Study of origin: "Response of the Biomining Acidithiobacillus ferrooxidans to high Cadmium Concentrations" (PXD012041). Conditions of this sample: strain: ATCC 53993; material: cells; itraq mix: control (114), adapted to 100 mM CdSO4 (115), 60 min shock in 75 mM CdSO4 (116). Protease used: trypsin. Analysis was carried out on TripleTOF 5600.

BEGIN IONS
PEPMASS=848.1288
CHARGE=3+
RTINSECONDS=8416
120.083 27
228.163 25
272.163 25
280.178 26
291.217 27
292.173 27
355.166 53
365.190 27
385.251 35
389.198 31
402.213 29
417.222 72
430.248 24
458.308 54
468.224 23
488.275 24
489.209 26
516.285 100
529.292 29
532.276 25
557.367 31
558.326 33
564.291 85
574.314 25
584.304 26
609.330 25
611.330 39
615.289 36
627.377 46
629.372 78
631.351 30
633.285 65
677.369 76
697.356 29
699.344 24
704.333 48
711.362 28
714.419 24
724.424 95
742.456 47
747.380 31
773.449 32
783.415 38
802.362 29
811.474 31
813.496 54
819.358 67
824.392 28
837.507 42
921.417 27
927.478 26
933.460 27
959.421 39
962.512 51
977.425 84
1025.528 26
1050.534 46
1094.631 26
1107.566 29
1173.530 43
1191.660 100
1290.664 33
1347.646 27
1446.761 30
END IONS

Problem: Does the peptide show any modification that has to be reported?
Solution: Yes, the peptide has an iTRAQ 4-plex tag on the N-terminus.

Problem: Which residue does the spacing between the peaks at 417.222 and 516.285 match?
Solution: Peak-to-peak difference 99.063; matches valine (V), residue mass 99.068.

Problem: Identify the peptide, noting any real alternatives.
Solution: [iTRAQ4plex]-GSQVLLAPDAPGTPEQIPLELPR (99%)

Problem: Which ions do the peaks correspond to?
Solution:
- 516.285: b(4)
- 1191.660: y(10)
- 724.424: y(6)
- 629.372: b(5)
- 417.222: b(3)
- 813.496: b(7)
- 742.456: b(6)
- 627.377: y(5)
- 837.507: y(7)
- 385.251: y(3)
- 1446.761: y(13)
- 1094.631: y(9)

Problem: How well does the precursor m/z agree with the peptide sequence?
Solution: Theory gives m/z 848.1381; the error is then -11.0 ppm.